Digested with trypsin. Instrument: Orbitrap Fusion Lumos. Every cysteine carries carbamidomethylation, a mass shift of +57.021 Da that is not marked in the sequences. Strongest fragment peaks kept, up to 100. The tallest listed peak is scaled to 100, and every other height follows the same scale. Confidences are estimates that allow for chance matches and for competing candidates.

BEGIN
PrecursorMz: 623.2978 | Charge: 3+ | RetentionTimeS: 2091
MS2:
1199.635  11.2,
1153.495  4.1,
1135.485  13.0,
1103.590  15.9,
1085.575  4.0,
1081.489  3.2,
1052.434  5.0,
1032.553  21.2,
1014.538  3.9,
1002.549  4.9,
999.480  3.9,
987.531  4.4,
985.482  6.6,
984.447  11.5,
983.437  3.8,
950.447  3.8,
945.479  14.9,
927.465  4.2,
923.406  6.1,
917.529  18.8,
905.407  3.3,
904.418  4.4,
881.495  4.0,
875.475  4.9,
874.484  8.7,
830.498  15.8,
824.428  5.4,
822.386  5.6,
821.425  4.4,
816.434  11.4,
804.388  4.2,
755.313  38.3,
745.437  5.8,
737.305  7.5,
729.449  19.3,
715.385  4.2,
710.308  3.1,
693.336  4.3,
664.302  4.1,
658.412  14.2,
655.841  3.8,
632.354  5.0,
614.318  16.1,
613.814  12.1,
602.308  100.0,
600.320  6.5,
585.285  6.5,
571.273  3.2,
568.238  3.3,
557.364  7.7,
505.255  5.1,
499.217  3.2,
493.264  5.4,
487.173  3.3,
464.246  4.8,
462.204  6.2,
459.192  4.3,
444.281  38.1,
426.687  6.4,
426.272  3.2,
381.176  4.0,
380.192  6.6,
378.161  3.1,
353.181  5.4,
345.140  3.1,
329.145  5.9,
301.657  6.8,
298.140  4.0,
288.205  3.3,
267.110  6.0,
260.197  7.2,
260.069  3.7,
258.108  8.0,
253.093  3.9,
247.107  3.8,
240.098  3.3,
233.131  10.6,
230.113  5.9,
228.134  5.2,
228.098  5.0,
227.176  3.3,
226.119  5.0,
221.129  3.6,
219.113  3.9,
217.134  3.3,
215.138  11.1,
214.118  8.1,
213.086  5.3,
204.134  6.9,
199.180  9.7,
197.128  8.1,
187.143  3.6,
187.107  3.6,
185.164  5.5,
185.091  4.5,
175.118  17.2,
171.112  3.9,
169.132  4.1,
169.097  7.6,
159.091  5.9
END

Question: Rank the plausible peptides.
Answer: EHITCNPAETIPMAQR
How sure: confident
Also possible: nothing close

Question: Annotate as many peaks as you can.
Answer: y1 175.118; b2 267.110; internal PAE 298.140; y5^2 301.657; b6^2 378.161; b3 380.192; b7^2 426.687; b8^2 462.204; y8-H2O^2 464.246; y4 505.255; b10-H2O^2 568.238; y5-NH3 585.285; y5 602.308; y11^2 614.318; y6 715.385; b6-H2O 737.305; b6 755.313; y7 816.434; b8 923.406; y8-H2O 927.465; y8 945.479; y9-NH3 999.480; b9 1052.434; b10-H2O 1135.485; b10 1153.495